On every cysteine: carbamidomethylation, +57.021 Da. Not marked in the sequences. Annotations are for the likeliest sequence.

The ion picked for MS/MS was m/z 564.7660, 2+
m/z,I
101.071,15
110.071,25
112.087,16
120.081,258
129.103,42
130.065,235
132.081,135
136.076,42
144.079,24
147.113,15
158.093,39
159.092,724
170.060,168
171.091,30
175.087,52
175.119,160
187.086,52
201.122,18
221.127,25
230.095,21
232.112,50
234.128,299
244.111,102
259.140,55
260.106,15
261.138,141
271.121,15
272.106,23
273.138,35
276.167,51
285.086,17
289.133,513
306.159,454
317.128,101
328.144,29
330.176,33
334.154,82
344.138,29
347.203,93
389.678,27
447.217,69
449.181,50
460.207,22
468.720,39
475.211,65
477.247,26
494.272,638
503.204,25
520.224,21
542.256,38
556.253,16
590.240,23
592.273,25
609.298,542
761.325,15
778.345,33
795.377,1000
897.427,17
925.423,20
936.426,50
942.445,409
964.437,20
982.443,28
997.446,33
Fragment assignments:
175.119: y1
276.167: y2
347.203: y3
494.272: y4
609.298: y5
795.377: y6
942.445: y7
334.154: b2
158.093: y1-NH3
259.140: y2-NH3
330.176: y3-NH3
477.247: y4-NH3
592.273: y5-NH3
778.345: y6-NH3
389.678: y6-NH3++
925.423: y7-NH3
306.159: a2
556.253: precursor-NH3++
449.181: int. FWD
112.087: imm. R-NH3
120.081: imm. F
159.092: imm. W
Top hit: WFWDFATR [0.99]
Modifications: none; Chemical formula: C57H69N13O12; Calculated monoisotopic mass: 1127.5189 Da; Bonds covered: 7 of 7; Stretches of unproven order: none

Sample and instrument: Source species: Mus musculus. Recorded for this sample: genotype: wild type; material: lung; extract: integral membrane fraction (carbonate-extracted); time: adult. Protein cleavage by trypsin.